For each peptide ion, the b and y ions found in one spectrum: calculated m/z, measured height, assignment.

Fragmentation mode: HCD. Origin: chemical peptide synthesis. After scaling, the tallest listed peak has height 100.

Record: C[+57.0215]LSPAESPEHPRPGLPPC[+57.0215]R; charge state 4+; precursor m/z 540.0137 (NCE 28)
175.119 2 y1
265.131 1 y4^2
274.122 31 b2
361.154 22 b3
396.214 2 y10^3
471.579 12 y12^3
500.589 14 y13^3
525.287 30 y9^2
567.283 14 y15^3
593.817 17 y10^2
599.634 90 y16^3
608.302 2 b17^3
628.644 100 y17^3
658.338 5 y11^2
666.339 7 y18^3
706.864 48 y12^2
750.380 35 y13^2
814.896 27 b15^2
814.902 27 y14^2
850.420 23 y15^2
942.463 6 y17^2

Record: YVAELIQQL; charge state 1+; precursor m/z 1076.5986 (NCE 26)
132.102 1 y1
260.160 15 y2
263.139 6 b2
334.176 5 b3
388.219 31 y3
463.219 35 b4
501.303 16 y4
576.303 100 b5
614.387 11 y5
689.387 80 b6
743.430 6 y6
814.467 8 y7
817.445 46 b7
945.504 42 b8

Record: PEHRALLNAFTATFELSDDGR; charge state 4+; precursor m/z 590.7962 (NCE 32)
175.119 10 y1
227.103 5 b2
232.140 33 y2
311.175 7 b8^3
331.659 5 y6^2
347.167 29 y3
352.696 2 b6^2
409.238 3 b7^2
417.560 4 b11^3
462.194 22 y4
466.259 14 b8^2
469.714 2 y8^2
501.778 46 b9^2
549.226 100 y5
575.312 27 b10^2
625.836 31 b11^2
661.354 22 b12^2
662.310 61 y6
704.384 9 b6
711.878 31 b13^2
785.412 11 b14^2
791.353 25 y7
817.468 7 b7
849.934 14 b15^2
931.511 3 b8
938.421 10 y8
1002.548 11 b9
1039.469 3 y9
1149.616 5 b10

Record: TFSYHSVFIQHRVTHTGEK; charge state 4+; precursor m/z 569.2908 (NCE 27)
147.113 13 y1
249.123 17 b2
532.783 5 y9^2
541.769 8 b9^2
592.648 27 y15^3
596.813 5 y10^2
614.313 4 b15^3
647.003 9 y16^3
653.355 7 y11^2
676.013 100 y17^3
725.036 37 y18^3
726.889 10 y12^2
776.423 11 y13^2
819.939 24 y14^2
888.469 9 y15^2
1703.865 5 b14

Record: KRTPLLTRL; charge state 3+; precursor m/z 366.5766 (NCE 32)
132.102 9 y1
242.156 5 b4^2
285.203 17 b2
386.251 5 b3
389.251 92 y3
485.314 9 y8^2
502.335 100 y4
596.388 8 b5
615.419 19 y5
712.472 4 y6

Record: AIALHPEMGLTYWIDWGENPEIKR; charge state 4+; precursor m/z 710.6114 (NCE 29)
175.119 31 y1
185.128 42 b2
256.166 12 b3
303.214 11 y2
321.700 8 y5^2
471.754 18 y8^2
506.309 21 b5
564.793 69 y9^2
567.802 9 b11^2
622.307 78 y10^2
642.393 42 y5
678.849 100 y11^2
732.404 8 b7
756.436 27 y6
771.889 69 y12^2
824.399 25 y20^3
853.420 33 y13^2
863.444 11 b8
885.772 67 y22^3
903.944 33 y14^2
920.466 34 b9
942.500 68 y8
988.997 10 y16^2
1033.550 32 b10
1042.501 8 b18^2
1128.580 30 y9
1134.598 19 b11
1167.565 48 y19^2
1243.607 31 y10
1297.661 29 b12

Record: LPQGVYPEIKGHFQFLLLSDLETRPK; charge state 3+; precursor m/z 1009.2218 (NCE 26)
147.113 4 y1
211.144 11 b2
244.166 6 y2
339.203 13 b3
396.224 18 b4
400.267 4 y3
495.293 46 b5
501.314 19 y4
630.357 25 y5
658.356 45 b6
660.359 5 b12^2
733.893 9 b13^2
743.441 26 y6
780.443 3 y13^2
797.922 11 b14^2
853.977 3 y14^2
858.468 24 y7
871.457 25 b15^2
884.451 6 b8
922.507 3 y15^2
927.999 35 b16^2
945.500 60 y8
951.018 9 y16^2
984.541 31 b17^2
997.535 8 b9
1015.065 13 y17^2
1041.083 20 b18^2
1058.584 49 y9
1071.607 9 y18^2
1084.599 9 b19^2
1125.630 3 b10
1136.128 4 y19^2
1142.112 9 b20^2
1171.668 33 y10
1184.655 100 y20^2
1198.654 5 b21^2
1263.176 3 b22^2
1266.187 76 y21^2
1284.752 16 y11
1315.721 9 y22^2
1344.231 40 y23^2
1408.261 19 y24^2
1431.821 16 y12
1456.787 3 y25^2
1559.879 9 y13
1706.948 6 y14
1901.028 4 y16

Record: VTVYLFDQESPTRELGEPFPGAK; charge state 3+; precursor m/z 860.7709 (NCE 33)
138.089 1 y3^2
147.113 12 y1
201.123 34 b2
218.150 6 y2
275.171 7 y3
300.192 6 b3
372.224 100 y4
463.255 6 b4
519.293 4 y5
616.345 25 y6
699.872 6 y13^2
743.388 8 y14^2
802.409 7 y8
807.910 2 y15^2
871.939 9 y16^2
915.493 3 y9
929.453 13 y17^2
1002.987 19 y18^2
1059.529 11 y19^2
1141.060 5 y20^2

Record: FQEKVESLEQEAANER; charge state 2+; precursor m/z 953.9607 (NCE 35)
175.119 31 y1
276.134 100 b2
304.162 9 y2
405.177 43 b3
418.204 13 y3
489.242 17 y4
533.272 11 b4
560.279 41 y5
632.340 35 b5
689.321 18 y6
751.876 12 y13^2
761.383 11 b6
816.397 5 y14^2
817.380 35 y7
848.415 3 b7
880.427 1 y15^2
946.422 40 y8
961.499 2 b8
1059.506 26 y9
1090.542 1 b9
1146.539 65 y10
1218.600 1 b10
1275.581 96 y11
1347.643 1 b11
1374.650 73 y12
1502.745 18 y13
1631.787 18 y14